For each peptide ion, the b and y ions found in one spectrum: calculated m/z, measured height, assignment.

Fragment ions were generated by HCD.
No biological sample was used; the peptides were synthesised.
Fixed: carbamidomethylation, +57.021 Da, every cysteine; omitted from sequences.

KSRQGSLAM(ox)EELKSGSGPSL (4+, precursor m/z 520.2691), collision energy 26
132.10   62 y1, 219.13   14 y2, 316.19   13 y3, 322.68   1 b6(2+), 325.84   1 b9(3+),
368.85   3 b10(3+), 373.21   2 y4, 379.22   5 b7(2+), 411.87   3 b11(3+), 414.74   10 b8(2+),
488.26   20 b9(2+), 521.27   1 b14(3+), 540.28   10 b15(3+), 552.78   21 b10(2+), 569.29   9 b16(3+),
588.30   63 b17(3+), 604.29   2 y7, 617.30   28 b11(2+), 620.65   14 b18(3+), 621.65   2 y18(3+),
649.66   100 b19(3+), 650.66   10 y19(3+), 673.84   24 b12(2+), 732.39   6 y8, 737.89   5 b13(2+),
781.40   1 b14(2+), 809.91   3 b15(2+), 828.47   2 b8, 845.47   5 y9, 853.43   2 b16(2+),
853.92   1 y17(2+), 881.94   8 b17(2+)

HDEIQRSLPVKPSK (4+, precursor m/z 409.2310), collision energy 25
147.11   19 y1, 166.10   12 y3(2+), 234.14   12 y2, 253.09   6 b2, 328.21   12 y6(2+),
331.20   69 y3, 433.71   19 b7(2+), 459.29   19 y4, 490.25   100 b8(2+), 496.60   6 b13(3+),
538.78   38 b9(2+), 588.31   62 b10(2+), 652.36   6 b11(2+), 655.41   6 y6, 979.50   6 b8

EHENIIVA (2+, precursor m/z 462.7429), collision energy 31
189.12   37 y2, 267.11   15 b2, 396.15   9 b3, 510.19   39 b4, 623.28   100 b5,
736.36   28 b6

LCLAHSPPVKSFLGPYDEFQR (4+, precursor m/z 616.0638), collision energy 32
175.12   21 y1, 225.63   2 y3(2+), 274.12   32 b2, 290.15   2 y4(2+), 298.15   7 b5(2+),
303.18   14 y2, 341.67   8 b6(2+), 387.21   10 b3, 390.20   2 b7(2+), 450.25   50 y3,
458.24   5 b4, 477.72   42 y7(2+), 484.27   2 b13(3+), 503.27   5 b14(3+), 506.23   6 y8(2+),
535.63   3 b15(3+), 552.31   4 b10(2+), 579.29   58 y4, 593.97   5 y15(3+), 595.30   15 b5,
595.82   6 b11(2+), 636.31   3 y10(2+), 668.67   3 y17(3+), 669.36   5 b12(2+), 682.33   40 b6,
694.32   100 y5, 725.90   5 b13(2+), 730.04   2 y19(3+), 743.87   4 y12(2+), 754.41   35 b14(2+),
779.39   5 b7, 783.39   7 y20(3+), 841.93   7 y14(2+), 857.38   56 y6, 876.44   4 b8,
884.47   2 b16(2+), 890.46   23 y15(2+), 933.97   4 y16(2+), 941.98   4 b17(2+), 954.43   23 y7,
975.51   17 b9, 1011.45   30 y8, 1103.60   2 b10, 1124.54   7 y9, 1271.61   3 y10,
1358.64   4 y11

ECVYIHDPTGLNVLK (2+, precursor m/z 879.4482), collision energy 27
147.11   18 y1, 260.20   27 y2, 290.08   18 b2, 389.15   55 b3, 473.31   18 y4,
552.21   36 b4, 603.85   9 y11(2+), 643.30   18 b11(2+), 665.30   27 b5, 685.38   9 y12(2+),
700.32   9 b12(2+), 734.91   18 y13(2+), 749.85   36 b13(2+), 802.36   27 b6, 814.93   27 y14(2+),
841.51   100 y8, 917.38   36 b7, 956.54   45 y9, 1093.60   100 y10, 1115.48   9 b9,
1206.68   36 y11, 1285.59   9 b11, 1369.75   27 y12

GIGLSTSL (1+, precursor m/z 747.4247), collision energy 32
132.10   3 y1, 171.11   31 b2, 219.13   47 y2, 228.13   100 b3, 320.18   12 y3,
341.22   16 b4, 407.21   12 y4, 428.25   15 b5, 520.30   2 y5, 529.30   7 b6,
577.32   5 y6, 616.33   4 b7

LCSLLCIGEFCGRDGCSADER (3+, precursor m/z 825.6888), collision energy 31
175.12   20 y1, 274.12   35 b2, 304.16   100 y2, 361.15   31 b3, 419.19   2 y3,
474.24   12 b4, 490.23   2 y4, 561.73   3 y10(2+), 577.26   2 y5, 587.32   3 b5,
641.75   4 y11(2+), 715.28   13 y12(2+), 779.80   5 y13(2+), 794.31   19 y7, 808.31   50 y14(2+),
864.86   28 y15(2+), 909.34   4 y8, 944.87   65 y16(2+), 993.42   1 b17(2+), 1001.41   46 y17(2+),
1057.96   17 y18(2+), 1101.47   63 y19(2+), 1181.49   10 y20(2+), 1898.80   5 b16

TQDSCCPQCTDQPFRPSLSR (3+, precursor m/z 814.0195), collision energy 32
175.12   7 y1, 230.11   30 b2, 262.15   2 y2, 345.14   14 b3, 432.17   4 b4,
480.27   8 y8(2+), 544.30   33 y9(2+), 559.32   11 y5, 592.20   3 b5, 601.82   3 y10(2+),
652.34   8 y11(2+), 732.36   13 y12(2+), 796.39   10 y13(2+), 844.91   100 y14(2+), 924.93   37 y15(2+),
1004.94   20 y16(2+), 1048.46   32 y17(2+), 1087.60   11 y9, 1105.97   60 y18(2+)

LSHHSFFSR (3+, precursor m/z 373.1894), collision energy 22
175.12   4 y1, 201.12   12 b2, 238.12   2 b4(2+), 262.15   6 y2, 281.64   4 b5(2+),
322.16   1 y5(2+), 338.18   4 b3, 355.17   2 b6(2+), 390.69   20 y6(2+), 409.22   30 y3,
459.22   39 y7(2+), 475.24   2 b4, 502.74   100 y8(2+), 556.29   11 y4, 643.32   21 y5,
780.38   33 y6

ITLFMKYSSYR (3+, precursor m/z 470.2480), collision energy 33
175.12   10 y1, 215.14   45 b2, 338.18   3 y2, 402.21   21 y6(2+), 425.21   9 y3,
467.73   18 y7(2+), 512.25   42 y4, 541.26   49 y8(2+), 597.80   25 y9(2+), 648.33   28 y10(2+),
675.31   100 y5, 803.40   64 y6, 934.45   56 y7, 1081.51   29 y8